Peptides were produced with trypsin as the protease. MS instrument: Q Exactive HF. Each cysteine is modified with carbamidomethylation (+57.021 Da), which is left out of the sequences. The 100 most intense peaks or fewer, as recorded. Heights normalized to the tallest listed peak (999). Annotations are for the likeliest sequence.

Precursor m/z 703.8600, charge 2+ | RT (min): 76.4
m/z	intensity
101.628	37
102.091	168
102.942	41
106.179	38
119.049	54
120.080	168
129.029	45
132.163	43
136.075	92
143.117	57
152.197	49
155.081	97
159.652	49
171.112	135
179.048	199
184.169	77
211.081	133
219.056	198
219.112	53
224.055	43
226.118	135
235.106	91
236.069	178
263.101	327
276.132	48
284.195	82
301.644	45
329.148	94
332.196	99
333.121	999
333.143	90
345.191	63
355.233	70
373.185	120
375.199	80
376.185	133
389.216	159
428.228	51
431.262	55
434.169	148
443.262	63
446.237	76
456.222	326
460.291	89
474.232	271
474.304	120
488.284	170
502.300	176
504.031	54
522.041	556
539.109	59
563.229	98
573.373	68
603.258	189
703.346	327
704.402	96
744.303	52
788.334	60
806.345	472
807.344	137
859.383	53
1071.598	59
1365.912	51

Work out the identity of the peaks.
  120.080 immonium F
  143.117 a2
  171.112 b2
  179.048 y1
  226.118 internal PGA
  236.069 y2
  276.132 internal GAF
  284.195 b3
  332.196 internal LFA
  333.121 y3
  373.185 internal PGAF
  431.262 b4
  434.169 y4
  474.232 internal PGAFT
  474.304 a5
  502.300 b5
  563.229 y5-H2O
  788.334 y8-H2O
  806.345 y8
  807.344 y8 isotope

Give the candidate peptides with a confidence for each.
GILFAVPGAFTPGC, probability 99%

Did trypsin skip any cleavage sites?
None.

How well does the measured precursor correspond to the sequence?
Since the calculated m/z is 703.8605, the error works out to -0.7 ppm.

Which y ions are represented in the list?
y1, y2, y3, y4 and y8.

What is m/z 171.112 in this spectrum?
m/z 171.112: b2, the first 2 residues (GI), charge 1+.